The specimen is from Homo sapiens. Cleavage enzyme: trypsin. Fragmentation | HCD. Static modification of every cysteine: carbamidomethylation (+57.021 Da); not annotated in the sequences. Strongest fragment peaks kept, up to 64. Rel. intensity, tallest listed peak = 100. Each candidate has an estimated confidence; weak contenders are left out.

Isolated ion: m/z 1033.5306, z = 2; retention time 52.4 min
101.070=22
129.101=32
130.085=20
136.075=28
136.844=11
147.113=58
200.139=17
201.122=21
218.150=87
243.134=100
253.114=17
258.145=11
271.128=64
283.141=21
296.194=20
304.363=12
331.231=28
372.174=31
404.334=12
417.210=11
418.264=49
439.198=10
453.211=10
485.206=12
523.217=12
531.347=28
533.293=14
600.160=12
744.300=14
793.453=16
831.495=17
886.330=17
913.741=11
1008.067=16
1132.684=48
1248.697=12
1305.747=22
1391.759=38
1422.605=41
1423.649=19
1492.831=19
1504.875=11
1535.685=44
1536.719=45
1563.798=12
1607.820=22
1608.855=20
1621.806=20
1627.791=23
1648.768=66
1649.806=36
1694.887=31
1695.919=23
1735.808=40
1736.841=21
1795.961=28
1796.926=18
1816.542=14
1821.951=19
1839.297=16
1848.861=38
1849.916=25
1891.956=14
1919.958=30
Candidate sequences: {"[+42.0106]-DITSDTSGDFRNALLSLAK": "99%"}
Molecular formula: C88H144N24O33
Monoisotopic mass: 2065.0328 Da
Matched intensity: 59%
Source protein: Annexin A1 (ANXA1, P04083)
Protein positions: 167-185
Protein's organism: Homo sapiens
Precursor neutral mass: 2065.047 Da
Order not shown by the fragments: D1-I2, S7-D9, F10-A13
Fragment matches: 129.101 (y1-H2O), 130.085 (y1-NH3), 147.113 (y1), 200.139 (y2-H2O), 201.122 (y2-NH3), 218.150 (y2), 243.134 (a2), 253.114 (b2-H2O), 271.128 (b2), 331.231 (y3), 372.174 (b3), 418.264 (y4), 531.347 (y5), 744.300 (b7-H2O), 1132.684 (y10), 1391.759 (y13), 1422.605 (b13), 1492.831 (y14), 1535.685 (b14), 1607.820 (y15), 1648.768 (b15), 1694.887 (y16), 1735.808 (b16), 1848.861 (b17), 1891.956 (y18-NH3), 1919.958 (b18)